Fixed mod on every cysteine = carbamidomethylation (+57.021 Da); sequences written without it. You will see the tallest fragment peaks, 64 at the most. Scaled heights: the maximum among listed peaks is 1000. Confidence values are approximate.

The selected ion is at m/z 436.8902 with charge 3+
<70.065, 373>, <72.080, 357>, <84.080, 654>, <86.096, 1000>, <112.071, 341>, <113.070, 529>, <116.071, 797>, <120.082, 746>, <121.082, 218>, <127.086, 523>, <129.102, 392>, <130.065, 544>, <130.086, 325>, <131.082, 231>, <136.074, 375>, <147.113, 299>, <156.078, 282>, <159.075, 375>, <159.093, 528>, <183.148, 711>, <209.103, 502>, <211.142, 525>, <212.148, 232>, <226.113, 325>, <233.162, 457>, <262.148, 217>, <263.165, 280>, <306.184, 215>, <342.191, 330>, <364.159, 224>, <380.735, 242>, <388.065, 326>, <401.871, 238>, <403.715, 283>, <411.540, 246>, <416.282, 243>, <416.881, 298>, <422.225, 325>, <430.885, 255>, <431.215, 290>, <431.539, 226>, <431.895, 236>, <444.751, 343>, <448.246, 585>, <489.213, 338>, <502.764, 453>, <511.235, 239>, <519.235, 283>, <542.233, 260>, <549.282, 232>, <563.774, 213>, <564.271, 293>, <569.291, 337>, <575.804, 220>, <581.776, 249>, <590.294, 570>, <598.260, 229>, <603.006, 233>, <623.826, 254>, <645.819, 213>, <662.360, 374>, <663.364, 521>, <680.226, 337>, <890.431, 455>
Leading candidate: ASFIGYDVTAHK
Chance of being right: 90%
Close rivals: none close
Chemical formula: C60H89N15O18
Monoisotopic mass: 1307.6510 Da
Matched intensity: 27%
Protein's organism: Haloferax mediterranei
Neutral mass: 1307.649 Da
Residues whose order the peaks leave open: A1-S2, F3-I4, G5-H11
Fragment ions: 72.080 -> immonium V; 84.080 -> immonium K-NH3; 86.096 -> immonium L/I; 120.082 -> immonium F; 129.102 -> y1-H2O+; 130.086 -> y1-NH3+; 131.082 -> a2+; 136.074 -> immonium Y; 147.113 -> y1+; 159.075 -> b2+; 430.885 -> parent-H2O+++; 431.215 -> parent-NH3+++; 575.804 -> y10++; 581.776 -> b11++; 890.431 -> y8+

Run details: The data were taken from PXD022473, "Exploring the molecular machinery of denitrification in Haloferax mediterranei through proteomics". Sampled organism(s): Haloferax mediterranei ATCC 33500. Sample conditions: strain: R-4 (ATCC 33500); material: membrane fraction (detergent micelles); genotype: wild type; treatment: anaerobic with 50 mM nitrate (denitrifying); time: 6 days anaerobic incubation; medium: 20% salt water with 0.5% yeast extract; extract: Triton X-100 solubilised membrane proteins; method: reversed-phase peptide LC, positive ESI QTOF, Auto MS/MS. Protein cleavage by trypsin. The spectra were recorded with CID fragmentation.